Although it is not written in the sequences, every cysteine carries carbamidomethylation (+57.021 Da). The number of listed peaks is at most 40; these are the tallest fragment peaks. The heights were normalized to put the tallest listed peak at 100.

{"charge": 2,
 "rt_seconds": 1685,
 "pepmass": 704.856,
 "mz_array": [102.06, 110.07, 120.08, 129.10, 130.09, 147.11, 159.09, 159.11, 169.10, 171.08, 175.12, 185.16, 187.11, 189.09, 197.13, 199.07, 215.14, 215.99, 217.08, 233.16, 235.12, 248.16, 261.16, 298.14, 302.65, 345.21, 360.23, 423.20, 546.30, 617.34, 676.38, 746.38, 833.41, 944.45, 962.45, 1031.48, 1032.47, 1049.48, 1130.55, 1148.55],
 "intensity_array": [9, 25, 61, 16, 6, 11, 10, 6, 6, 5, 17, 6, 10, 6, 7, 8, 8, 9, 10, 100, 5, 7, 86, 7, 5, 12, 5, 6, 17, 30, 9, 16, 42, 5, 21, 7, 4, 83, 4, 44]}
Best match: FLVSESEAGNLSR
Confidence in the match: 0.99
Modified residues: none | Molecular formula: C60H97N17O22 | Theoretical neutral mass: 1407.6994 Da | Explained intensity: 79% | Bond coverage: 8 of 12 | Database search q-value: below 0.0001 | Source protein: tRNA (cytosine(34)-C(5))-methyltransferase (EmuJ_000210000, A0A087W1D2) | Protein positions: 125-137 | Organism: Echinococcus multilocularis | Neutral mass: 1407.697 Da
Identified fragments: imm(E) (102.06) | imm(F) (120.08) | int(VS-CO) (159.11) | int(VS-H2O) (169.10) | y1 (175.12) | int(VS) (187.11) | int(SE-CO) (189.09) | int(SE-H2O) (199.07) | int(SE) (217.08) | a2 (233.16) | b2 (261.16) | b3 (360.23) | y5 (546.30) | y6 (617.34) | y7 (746.38) | y8 (833.41) | y9-H2O (944.45) | y9 (962.45) | y10-H2O (1031.48) | y10-NH3 (1032.47) | y10 (1049.48) | y11 (1148.55)

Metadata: The sample material stems from Echinococcus multilocularis. Recorded for this sample: material: metacestode vesicle tissue; method: nanoLC C18, Q Exactive, data-dependent label-free. Protease used: trypsin. The technique used to fragment the peptides was HCD.